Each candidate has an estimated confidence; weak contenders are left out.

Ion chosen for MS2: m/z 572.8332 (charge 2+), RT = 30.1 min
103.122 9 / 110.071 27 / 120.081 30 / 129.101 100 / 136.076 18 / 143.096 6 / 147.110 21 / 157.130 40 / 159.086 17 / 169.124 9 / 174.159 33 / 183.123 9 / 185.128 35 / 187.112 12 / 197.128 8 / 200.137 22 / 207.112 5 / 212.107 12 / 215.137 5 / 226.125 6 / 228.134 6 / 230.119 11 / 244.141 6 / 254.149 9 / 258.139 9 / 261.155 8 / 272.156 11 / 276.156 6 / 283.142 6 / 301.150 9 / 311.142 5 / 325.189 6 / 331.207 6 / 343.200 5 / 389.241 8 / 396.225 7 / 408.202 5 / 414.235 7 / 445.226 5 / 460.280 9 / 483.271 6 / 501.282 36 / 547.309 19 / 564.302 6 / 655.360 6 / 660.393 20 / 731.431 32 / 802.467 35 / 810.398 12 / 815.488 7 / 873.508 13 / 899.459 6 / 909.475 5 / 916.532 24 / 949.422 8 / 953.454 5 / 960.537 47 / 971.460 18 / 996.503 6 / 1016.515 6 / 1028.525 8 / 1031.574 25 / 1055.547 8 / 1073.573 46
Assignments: y1-H2O (129.101), y1 (147.110), b2 (185.128), b3-H2O (254.149), y2 (276.156), int ASAA (301.150), b4-H2O (325.189), b4 (343.200), y3 (389.241), b5-H2O (396.225), b5 (414.235), y4 (460.280), y5 (547.309), y6 (660.393), y7 (731.431), y8 (802.467), y9 (873.508), y10 (960.537), y11 (1031.574)
Peptide candidates:
1. IASAAALSALEK, 99%
Modified residues: none
Precursor error: +1.7 ppm
Share of listed intensity explained: 43%
Bond coverage: 11 of 11
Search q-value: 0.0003
Order not fixed by the main ion series: none

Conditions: The proteins underwent trypsin digestion.